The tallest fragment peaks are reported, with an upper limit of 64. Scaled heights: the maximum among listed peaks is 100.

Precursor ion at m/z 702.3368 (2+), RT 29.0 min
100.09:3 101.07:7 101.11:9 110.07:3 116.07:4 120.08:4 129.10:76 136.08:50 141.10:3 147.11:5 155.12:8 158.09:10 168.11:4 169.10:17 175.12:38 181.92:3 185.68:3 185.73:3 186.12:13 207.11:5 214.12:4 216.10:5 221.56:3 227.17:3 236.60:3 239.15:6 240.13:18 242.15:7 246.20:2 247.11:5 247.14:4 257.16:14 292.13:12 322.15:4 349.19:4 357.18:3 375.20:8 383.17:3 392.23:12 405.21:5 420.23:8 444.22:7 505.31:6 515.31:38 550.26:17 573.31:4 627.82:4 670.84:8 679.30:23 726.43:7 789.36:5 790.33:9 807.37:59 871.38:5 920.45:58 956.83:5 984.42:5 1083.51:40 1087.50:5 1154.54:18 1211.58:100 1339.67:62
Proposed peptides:
- KGAYLQEYEM[Oxidation]R, 0.99
Cleavages seen: 6 of 10 | From protein: S-adenosyl-l-methionine hydroxide adenosyltransferase C-terminal domain-containing protein (HMPREF9195_00383, A0AA87TH62) | Residues whose order the peaks leave open: K1-G2, Q6-E9
Peaks accounted for:
100.09 3 ?
101.07 7 immonium Q
101.11 9 a1
110.07 3 ?
116.07 4 ?
120.08 4 ?
129.10 76 ?
136.08 50 immonium Y
141.10 3 ?
147.11 5 ?
155.12 8 ?
158.09 10 y1-NH3
168.11 4 b2-H2O
169.10 17 b2-NH3
175.12 38 y1
181.92 3 ?
185.68 3 ?
185.73 3 ?
186.12 13 b2
207.11 5 ?
214.12 4 ?
216.10 5 ?
221.56 3 ?
227.17 3 ?
236.60 3 ?
239.15 6 b3-H2O
240.13 18 b3-NH3
242.15 7 ?
246.20 2 ?
247.11 5 ?
247.14 4 ?
257.16 14 b3
292.13 12 internal GAY
322.15 4 y2
349.19 4 ?
357.18 3 ?
375.20 8 ?
383.17 3 ?
392.23 12 a4
405.21 5 internal YLQ
420.23 8 b4
444.22 7 ?
505.31 6 ?
515.31 38 b5-H2O
550.26 17 y4-CH4SO
573.31 4 ?
627.82 4 ?
670.84 8 ?
679.30 23 y5-CH4SO
726.43 7 ?
789.36 5 ?
790.33 9 ?
807.37 59 y6-CH4SO
871.38 5 y6
920.45 58 y7-CH4SO
956.83 5 ?
984.42 5 ?
1083.51 40 y8-CH4SO
1087.50 5 ?
1154.54 18 ?
1211.58 100 y10-CH4SO
1339.67 62 ?

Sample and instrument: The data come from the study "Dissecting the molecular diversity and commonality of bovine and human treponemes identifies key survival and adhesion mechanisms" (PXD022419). Experimental condition: material: cell pellet. The proteins had been digested by trypsin. The data come from Q Exactive.